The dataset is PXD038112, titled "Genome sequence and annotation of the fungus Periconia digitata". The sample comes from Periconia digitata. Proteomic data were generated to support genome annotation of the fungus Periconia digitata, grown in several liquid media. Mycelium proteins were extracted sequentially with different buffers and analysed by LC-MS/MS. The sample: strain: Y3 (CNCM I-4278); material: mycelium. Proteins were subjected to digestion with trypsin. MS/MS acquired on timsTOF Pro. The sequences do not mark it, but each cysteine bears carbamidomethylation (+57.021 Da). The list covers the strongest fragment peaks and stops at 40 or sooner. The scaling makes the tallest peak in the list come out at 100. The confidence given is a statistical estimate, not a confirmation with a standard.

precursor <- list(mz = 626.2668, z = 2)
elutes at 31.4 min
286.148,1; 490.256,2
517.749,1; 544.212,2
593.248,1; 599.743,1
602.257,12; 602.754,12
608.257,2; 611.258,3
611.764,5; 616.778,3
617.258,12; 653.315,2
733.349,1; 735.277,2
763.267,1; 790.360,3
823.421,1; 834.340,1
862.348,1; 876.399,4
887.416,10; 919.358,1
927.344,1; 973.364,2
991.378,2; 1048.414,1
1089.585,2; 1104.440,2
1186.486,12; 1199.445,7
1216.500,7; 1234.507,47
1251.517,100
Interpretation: FLDGLYVSER with an iron(III) ion in place of three protons (+52.911 Da); the site is not settled - weak
Precursor neutral mass: 1250.519 Da
Fragment assignments:
286.15 → y2-H2O
490.26 → y4
544.21 → y9-NH3²⁺
617.26 → precursor-H2O²⁺
653.32 → y5
823.42 → y7
1104.44 → y9